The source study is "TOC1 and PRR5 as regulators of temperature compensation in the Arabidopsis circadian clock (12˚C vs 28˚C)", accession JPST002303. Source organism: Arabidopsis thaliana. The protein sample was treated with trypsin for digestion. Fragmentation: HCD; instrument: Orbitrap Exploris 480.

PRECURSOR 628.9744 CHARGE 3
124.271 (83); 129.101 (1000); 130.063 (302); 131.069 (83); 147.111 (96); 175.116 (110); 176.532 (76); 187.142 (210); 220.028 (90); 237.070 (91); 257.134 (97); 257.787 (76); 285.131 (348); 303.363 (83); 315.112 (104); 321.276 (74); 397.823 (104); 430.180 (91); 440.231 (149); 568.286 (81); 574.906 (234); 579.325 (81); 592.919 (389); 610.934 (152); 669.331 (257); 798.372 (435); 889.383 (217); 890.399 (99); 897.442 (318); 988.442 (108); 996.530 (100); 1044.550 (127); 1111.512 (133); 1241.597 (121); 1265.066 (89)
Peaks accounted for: {"y1": 175.12, "y3": 440.23, "y4": 568.29, "y5": 669.33, "y6": 798.37, "b9": 889.38, "y7": 897.44, "b10": 988.44}
Candidate sequences:
#1 AKGSDSVEDVVETQHQR (high, 90%)
Modified residues: none
Elemental formula: C76H125N25O31
Precursor mass error: +2.1 ppm
Share of listed intensity explained: 27%
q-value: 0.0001
Precursor neutral mass: 1883.901 Da